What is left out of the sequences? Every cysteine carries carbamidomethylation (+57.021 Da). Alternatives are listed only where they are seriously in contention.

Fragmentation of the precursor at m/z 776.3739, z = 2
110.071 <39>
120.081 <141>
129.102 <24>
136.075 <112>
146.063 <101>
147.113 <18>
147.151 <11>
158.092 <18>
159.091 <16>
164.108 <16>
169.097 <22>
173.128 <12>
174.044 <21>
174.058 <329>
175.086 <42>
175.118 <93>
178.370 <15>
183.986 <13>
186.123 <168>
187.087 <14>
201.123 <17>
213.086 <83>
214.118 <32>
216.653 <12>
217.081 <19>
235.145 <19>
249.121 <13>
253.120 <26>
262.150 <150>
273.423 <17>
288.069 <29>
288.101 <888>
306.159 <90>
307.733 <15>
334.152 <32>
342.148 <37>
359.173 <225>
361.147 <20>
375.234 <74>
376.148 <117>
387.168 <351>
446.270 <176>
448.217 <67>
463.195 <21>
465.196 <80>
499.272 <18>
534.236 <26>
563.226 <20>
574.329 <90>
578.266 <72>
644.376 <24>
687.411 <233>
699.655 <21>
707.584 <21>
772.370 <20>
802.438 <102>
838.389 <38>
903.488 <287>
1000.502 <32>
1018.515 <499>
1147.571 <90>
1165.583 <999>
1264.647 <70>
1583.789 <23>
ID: (+42.01)-MNVFDTDLQALSR
Certainty: 0.99
Mods: acetylation on the N-terminus
Elemental formula: C66H106N18O23S
Calculated mass: 1550.7399 Da
Error: -4.3 ppm
Explained intensity: 80%
Protein: Sarcoplasmic/endoplasmic reticulum calcium ATPase 3 (ATP2A3, Q93084)
Protein positions: 452-464
Protein's organism: Homo sapiens
What each peak is:
110.071 <39> [?]
120.081 <141> [immonium F]
129.102 <24> [?]
136.075 <112> [?]
146.063 <101> [a1+]
147.113 <18> [?]
147.151 <11> [?]
158.092 <18> [y1-NH3+]
159.091 <16> [?]
164.108 <16> [?]
169.097 <22> [?]
173.128 <12> [int. LS-CO]
174.044 <21> [?]
174.058 <329> [b1+]
175.086 <42> [?]
175.118 <93> [y1+]
178.370 <15> [?]
183.986 <13> [?]
186.123 <168> [int. NV-CO]
187.087 <14> [?]
201.123 <17> [int. LS]
213.086 <83> [?]
214.118 <32> [int. NV]
216.653 <12> [?]
217.081 <19> [int. DT]
235.145 <19> [?]
249.121 <13> [?]
253.120 <26> [?]
262.150 <150> [y2+]
273.423 <17> [?]
288.069 <29> [?]
288.101 <888> [b2+]
306.159 <90> [?]
307.733 <15> [?]
334.152 <32> [?]
342.148 <37> [?]
359.173 <225> [a3+]
361.147 <20> [?]
375.234 <74> [y3+]
376.148 <117> [?]
387.168 <351> [b3+]
446.270 <176> [y4+]
448.217 <67> [?]
463.195 <21> [?]
465.196 <80> [?]
499.272 <18> [?]
534.236 <26> [b4+]
563.226 <20> [?]
574.329 <90> [y5+]
578.266 <72> [?]
644.376 <24> [?]
687.411 <233> [y6+]
699.655 <21> [?]
707.584 <21> [?]
772.370 <20> [?]
802.438 <102> [y7+]
838.389 <38> [?]
903.488 <287> [y8+]
1000.502 <32> [y9-H2O+]
1018.515 <499> [y9+]
1147.571 <90> [y10-H2O+]
1165.583 <999> [y10+]
1264.647 <70> [y11+]
1583.789 <23> [?]

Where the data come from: Sampled organism(s): Homo sapiens. Proteins were cut into peptides with trypsin. Precursors were fragmented using HCD.